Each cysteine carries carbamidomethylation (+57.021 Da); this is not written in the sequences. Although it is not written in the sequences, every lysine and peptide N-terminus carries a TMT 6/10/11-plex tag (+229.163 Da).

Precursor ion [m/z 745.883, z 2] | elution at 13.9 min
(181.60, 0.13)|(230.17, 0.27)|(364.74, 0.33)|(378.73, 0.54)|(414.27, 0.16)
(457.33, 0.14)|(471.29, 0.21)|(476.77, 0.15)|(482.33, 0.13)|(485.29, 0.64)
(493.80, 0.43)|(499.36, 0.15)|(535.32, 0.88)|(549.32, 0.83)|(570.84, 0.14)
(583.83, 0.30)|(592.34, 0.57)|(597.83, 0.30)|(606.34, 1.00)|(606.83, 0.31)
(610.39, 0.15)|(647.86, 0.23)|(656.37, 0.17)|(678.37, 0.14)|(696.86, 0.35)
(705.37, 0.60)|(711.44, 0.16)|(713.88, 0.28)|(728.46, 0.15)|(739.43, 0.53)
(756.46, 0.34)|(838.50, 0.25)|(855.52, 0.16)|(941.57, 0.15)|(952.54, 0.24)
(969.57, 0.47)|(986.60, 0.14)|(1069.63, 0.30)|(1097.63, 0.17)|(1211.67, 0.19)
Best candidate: LRQEVNQNM[Oxidation]N [near certain, 99%]
Modifications: oxidation on M9 | Molecular formula: C57[13C]4H104N19[15N]O21S | Monoisotopic mass: 1489.7510 Da | Share of listed intensity explained: 54% | Source protein: Mitochondrial import receptor subunit TOM34 (Tomm34, Q3KRD5) | Protein positions: 300-309 | Organism: Rattus norvegicus | Order taken from the database: L1-R2, Q3-E4, M9-N10
Peak identities: 230.17 = tag ion; 476.77 = b6-17^2+; 482.33 = b2-17; 485.29 = b6^2+; 499.36 = b2; 549.32 = b7^2+; 597.83 = b8-17^2+; 606.34 = b8^2+; 610.39 = b3-17; 713.88 = precursor-64^2+; 728.46 = a4; 739.43 = b4-17; 756.46 = b4; 838.50 = b5-17; 855.52 = b5; 941.57 = a6; 952.54 = b6-17; 969.57 = b6; 1069.63 = a7; 1097.63 = b7; 1211.67 = b8

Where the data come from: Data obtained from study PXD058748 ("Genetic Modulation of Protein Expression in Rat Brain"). This sample is of Rattus norvegicus origin. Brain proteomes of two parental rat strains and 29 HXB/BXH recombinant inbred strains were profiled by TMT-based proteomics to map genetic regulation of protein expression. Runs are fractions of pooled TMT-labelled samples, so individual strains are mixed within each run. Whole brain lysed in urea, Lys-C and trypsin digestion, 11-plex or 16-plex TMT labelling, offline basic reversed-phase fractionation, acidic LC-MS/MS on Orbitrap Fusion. Conditions of this sample: material: whole brain. enzyme=trypsin. The mass spectrometer used was Orbitrap Fusion, with HCD as the fragmentation method.